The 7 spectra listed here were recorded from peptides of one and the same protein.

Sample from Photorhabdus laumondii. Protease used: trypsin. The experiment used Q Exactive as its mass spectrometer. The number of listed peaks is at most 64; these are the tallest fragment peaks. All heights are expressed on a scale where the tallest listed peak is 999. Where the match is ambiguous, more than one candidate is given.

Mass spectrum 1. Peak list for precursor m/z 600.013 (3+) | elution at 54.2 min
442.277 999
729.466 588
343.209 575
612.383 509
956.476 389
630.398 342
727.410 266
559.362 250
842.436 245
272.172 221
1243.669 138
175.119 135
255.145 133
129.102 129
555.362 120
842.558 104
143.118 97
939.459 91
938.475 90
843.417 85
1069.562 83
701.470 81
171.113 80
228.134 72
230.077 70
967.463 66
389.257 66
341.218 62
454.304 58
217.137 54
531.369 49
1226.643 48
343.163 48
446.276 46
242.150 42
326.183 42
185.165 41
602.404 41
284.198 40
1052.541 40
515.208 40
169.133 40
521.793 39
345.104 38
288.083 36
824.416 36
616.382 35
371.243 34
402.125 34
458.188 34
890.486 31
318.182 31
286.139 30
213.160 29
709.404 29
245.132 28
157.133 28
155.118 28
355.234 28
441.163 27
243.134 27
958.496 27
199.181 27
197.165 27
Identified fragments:
442.277  y4
729.466  b7
343.209  y3
612.383  y6
956.476  y9
630.398  b6
727.410  y7
559.362  b5
842.436  y8
272.172  y2
1243.669  b12
175.119  y1
255.145  y2-NH3
555.362  y5
842.558  b8
143.118  IG-CO internal
939.459  y9-NH3
938.475  y9-H2O
1069.562  y10
701.470  a7
171.113  IG internal
228.134  IN internal
230.077  ND internal
389.257  b3
341.218  GIAV internal
531.369  a5
1226.643  b12-NH3
343.163  IND internal
446.276  b4
242.150  GIA internal
326.183  y3-NH3
185.165  VI-CO internal
602.404  a6
284.198  IGI internal
1052.541  y10-NH3
345.104  NDD internal
288.083  DDG internal
371.243  b3-H2O
402.125  NDDG internal
458.188  INDD internal
318.182  FIG internal
286.139  DGL internal
213.160  VI internal
709.404  y7-H2O
355.234  IGIA internal
Ranked matches:
1) KFIGIAVINDDGLVAPR 99%

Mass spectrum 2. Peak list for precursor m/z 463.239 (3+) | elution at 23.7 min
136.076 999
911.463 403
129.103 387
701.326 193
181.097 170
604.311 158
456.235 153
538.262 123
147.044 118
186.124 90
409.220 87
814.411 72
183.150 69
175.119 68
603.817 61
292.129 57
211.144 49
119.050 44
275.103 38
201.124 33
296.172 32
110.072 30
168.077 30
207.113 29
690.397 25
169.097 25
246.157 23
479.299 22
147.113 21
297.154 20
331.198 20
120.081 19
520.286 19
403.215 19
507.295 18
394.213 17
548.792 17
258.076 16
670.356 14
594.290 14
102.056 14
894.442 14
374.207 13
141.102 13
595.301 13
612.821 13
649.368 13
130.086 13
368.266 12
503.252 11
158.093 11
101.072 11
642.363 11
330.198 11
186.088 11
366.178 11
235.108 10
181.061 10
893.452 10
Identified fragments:
136.076  Y immonium
911.463  y7
701.326  y5
604.311  y10-NH3++
456.235  y7++
538.262  y4
186.124  GK internal
409.220  y3
814.411  y6
183.150  PL-CO internal
175.119  y1
603.817  y10-H2O++
292.129  b2
211.144  PL internal
275.103  b2-NH3
207.113  YA-CO internal
246.157  y2
520.286  y8++
548.792  y9++
670.356  b6-NH3
102.056  E immonium
894.442  y7-NH3
374.207  PLY internal
612.821  y10++
503.252  PLYE internal
158.093  y1-NH3
101.072  Q immonium
186.088  QG internal
235.108  YA internal
893.452  y7-H2O
Ranked matches:
1) YQGKPLYEYAR 99%

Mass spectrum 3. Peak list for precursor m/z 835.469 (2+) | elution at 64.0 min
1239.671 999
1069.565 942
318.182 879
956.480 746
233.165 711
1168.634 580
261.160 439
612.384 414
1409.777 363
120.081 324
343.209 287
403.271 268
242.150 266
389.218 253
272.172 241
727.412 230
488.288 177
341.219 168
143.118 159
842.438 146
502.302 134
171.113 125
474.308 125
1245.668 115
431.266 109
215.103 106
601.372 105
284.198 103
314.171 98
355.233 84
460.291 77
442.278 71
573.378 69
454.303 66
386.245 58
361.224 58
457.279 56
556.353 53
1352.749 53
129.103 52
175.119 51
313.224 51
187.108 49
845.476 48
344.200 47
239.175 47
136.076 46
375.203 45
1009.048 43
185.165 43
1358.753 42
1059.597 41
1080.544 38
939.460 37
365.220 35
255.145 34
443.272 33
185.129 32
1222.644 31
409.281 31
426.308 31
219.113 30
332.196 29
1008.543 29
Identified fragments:
1239.671  y12
1069.565  y10
318.182  b3
956.480  y9
233.165  a2
1168.634  y11
261.160  b2
612.384  y6
1409.777  y14
120.081  F immonium
343.209  y3
403.271  a4
242.150  GIA internal
272.172  y2
727.412  y7
341.219  GIAV internal
143.118  IG-CO internal
842.438  y8
502.302  b5
171.113  IG internal
474.308  a5
431.266  b4
601.372  b6
284.198  IGI internal
355.233  IGIA internal
442.278  y4
573.378  a6
1352.749  y13
175.119  y1
939.460  y9-NH3
255.145  y2-NH3
185.129  IA internal
1222.644  y12-NH3
Ranked matches:
1) FIGIAVINDDGLVAPR 99%

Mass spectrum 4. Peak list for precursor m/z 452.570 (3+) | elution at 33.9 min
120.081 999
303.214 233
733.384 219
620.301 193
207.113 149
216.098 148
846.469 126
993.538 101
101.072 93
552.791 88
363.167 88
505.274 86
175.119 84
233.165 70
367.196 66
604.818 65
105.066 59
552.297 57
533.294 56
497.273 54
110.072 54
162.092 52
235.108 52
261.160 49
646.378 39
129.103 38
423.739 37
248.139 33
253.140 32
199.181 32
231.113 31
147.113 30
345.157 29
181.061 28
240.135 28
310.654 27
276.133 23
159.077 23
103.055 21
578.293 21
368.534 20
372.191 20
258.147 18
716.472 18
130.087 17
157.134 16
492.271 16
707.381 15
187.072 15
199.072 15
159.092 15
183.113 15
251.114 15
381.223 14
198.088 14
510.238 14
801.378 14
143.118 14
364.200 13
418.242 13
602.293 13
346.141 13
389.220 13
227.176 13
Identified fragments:
120.081  F immonium
303.214  y2
733.384  y6
620.301  y5
207.113  a2
216.098  SQ internal
846.469  y7
993.538  y8
101.072  Q immonium
552.791  y9-NH3++
363.167  b3
505.274  y4
175.119  y1
233.165  FL-CO internal
367.196  y6++
604.818  y10++
552.297  y9-H2O++
497.273  y8++
235.108  b2
261.160  FL internal
423.739  y7++
248.139  QF-CO internal
253.140  y4++
199.181  LL-CO internal
345.157  b3-H2O
310.654  y5++
276.133  QF internal
198.088  SQ-H2O internal
510.238  b4
418.242  y3
602.293  y5-H2O
346.141  b3-NH3
389.220  QFL internal
227.176  LL internal
Ranked matches:
1) FSQFLLDSDKR 99%

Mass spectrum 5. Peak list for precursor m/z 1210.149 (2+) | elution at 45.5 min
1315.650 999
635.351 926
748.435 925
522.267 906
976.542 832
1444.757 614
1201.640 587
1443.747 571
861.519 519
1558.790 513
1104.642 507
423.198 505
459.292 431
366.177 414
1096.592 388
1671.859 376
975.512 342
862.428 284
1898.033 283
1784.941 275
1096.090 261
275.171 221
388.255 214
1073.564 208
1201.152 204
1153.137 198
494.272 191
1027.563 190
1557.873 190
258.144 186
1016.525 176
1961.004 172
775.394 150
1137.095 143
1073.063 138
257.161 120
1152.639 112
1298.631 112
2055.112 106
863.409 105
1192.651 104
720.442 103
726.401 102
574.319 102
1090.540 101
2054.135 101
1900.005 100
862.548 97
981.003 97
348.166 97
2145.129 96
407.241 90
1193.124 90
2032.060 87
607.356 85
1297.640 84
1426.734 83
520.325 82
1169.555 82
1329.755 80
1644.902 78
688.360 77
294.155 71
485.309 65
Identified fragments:
1315.650  y12
635.351  b6
748.435  b7
522.267  b5
976.542  b9
1444.757  y13 isotope
1201.640  precursor-NH3++
1443.747  y13
861.519  b8
1104.642  b10
423.198  b4
459.292  y4
366.177  b3
1096.592  y20++ isotope
1671.859  y15
975.512  y9
862.428  y8
1898.033  y17
1784.941  y16
1096.090  y20++
275.171  y2
388.255  y3
1073.564  b20++ isotope
1201.152  precursor-H2O++
1153.137  y21++ isotope
494.272  a5
1027.563  y19++
1557.873  b14
258.144  y2-NH3
1016.525  b19++
1961.004  b18
775.394  y7
1137.095  b21++
1073.063  b20++
257.161  y2-H2O
1152.639  y21++
1298.631  y12-NH3
720.442  a7
574.319  y5
1090.540  y10
981.003  b18++
348.166  b3-H2O
2145.129  b20
407.241  IHGV internal
607.356  a6
1297.640  y12-H2O
1329.755  b12
1644.902  b15
688.360  y6
294.155  HGV internal
Ranked matches:
1) DIHGVLLLDKPQDISSNDALQK 99%

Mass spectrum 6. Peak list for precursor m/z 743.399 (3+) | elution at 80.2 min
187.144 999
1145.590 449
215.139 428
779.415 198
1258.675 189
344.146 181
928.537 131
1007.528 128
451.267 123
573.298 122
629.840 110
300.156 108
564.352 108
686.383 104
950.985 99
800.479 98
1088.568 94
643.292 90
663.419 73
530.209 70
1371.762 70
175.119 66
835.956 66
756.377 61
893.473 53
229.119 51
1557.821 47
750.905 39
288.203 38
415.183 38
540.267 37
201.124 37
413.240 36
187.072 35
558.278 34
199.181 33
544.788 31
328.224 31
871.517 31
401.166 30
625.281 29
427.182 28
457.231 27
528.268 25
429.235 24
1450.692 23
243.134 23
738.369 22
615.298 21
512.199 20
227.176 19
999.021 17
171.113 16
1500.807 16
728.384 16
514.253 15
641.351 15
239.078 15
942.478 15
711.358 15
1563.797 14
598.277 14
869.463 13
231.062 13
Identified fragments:
187.144  a2
1145.590  y10
215.139  b2
779.415  y14++
1258.675  y11
344.146  IDD internal
928.537  y8
1007.528  y18++
451.267  y3
573.298  y10++
629.840  y11++
300.156  LGE internal
564.352  y4
686.383  y12++
950.985  y17++
800.479  y6
1088.568  y9
663.419  y5
1371.762  y12
175.119  y1
835.956  y15++
893.473  y16++
229.119  ID internal
1557.821  y14
750.905  y13++
288.203  y2
415.183  DLGE internal
540.267  b5-H2O
201.124  ID-CO internal
413.240  LGEL internal
187.072  GE internal
558.278  b5
199.181  II-CO internal
544.788  y9++
328.224  b3
871.517  y7
401.166  DDLG internal
457.231  IIDD internal
243.134  EL internal
227.176  II internal
999.021  y18-NH3++
171.113  LG internal
1500.807  y13
728.384  b7
942.478  y17-NH3++
231.062  DD internal
Ranked matches:
1) TIIDDLGELLGC[+57.0215]GAHVIYLR 99%

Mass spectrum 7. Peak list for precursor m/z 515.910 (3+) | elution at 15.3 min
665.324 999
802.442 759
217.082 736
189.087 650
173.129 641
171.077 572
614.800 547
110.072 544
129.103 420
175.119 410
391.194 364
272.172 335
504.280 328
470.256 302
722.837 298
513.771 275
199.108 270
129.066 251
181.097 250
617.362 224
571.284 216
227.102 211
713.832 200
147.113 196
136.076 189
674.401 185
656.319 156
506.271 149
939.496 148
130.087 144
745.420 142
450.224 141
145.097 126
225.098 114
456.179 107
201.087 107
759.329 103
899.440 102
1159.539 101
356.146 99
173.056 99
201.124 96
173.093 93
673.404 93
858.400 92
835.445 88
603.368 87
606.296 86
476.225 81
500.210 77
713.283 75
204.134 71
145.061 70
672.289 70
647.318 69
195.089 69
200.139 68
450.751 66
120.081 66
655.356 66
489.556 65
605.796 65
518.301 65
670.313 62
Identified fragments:
665.324  y12++
802.442  y7
217.082  b2
189.087  a2
173.129  IS-CO internal
614.800  y11++
110.072  H immonium
175.119  y1
391.194  y3
504.280  y4
470.256  y8++
722.837  y13++
513.771  y9++
617.362  y5
571.284  y10++
713.832  y13-H2O++
656.319  y12-H2O++
939.496  y8
745.420  y6
225.098  SH internal
456.179  b9-H2O++
201.124  IS internal
606.296  y11-H2O++ isotope
195.089  HG internal
605.796  y11-H2O++
Ranked matches:
1) TDTSDSHGQIISER 99%

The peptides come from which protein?
tRNA pseudouridine synthase B (truB, Q7MAY1).

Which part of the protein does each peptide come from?
DIHGVLLLDKPQDISSNDALQK (9-30), FSQFLLDSDKR (64-74), TDTSDSHGQIISER (85-98), YQGKPLYEYAR (130-140), TIIDDLGELLGCGAHVIYLR (181-200), KFIGIAVINDDGLVAPR (291-307), FIGIAVINDDGLVAPR (292-307).

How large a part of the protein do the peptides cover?
95 of 315 residues; coverage 30%.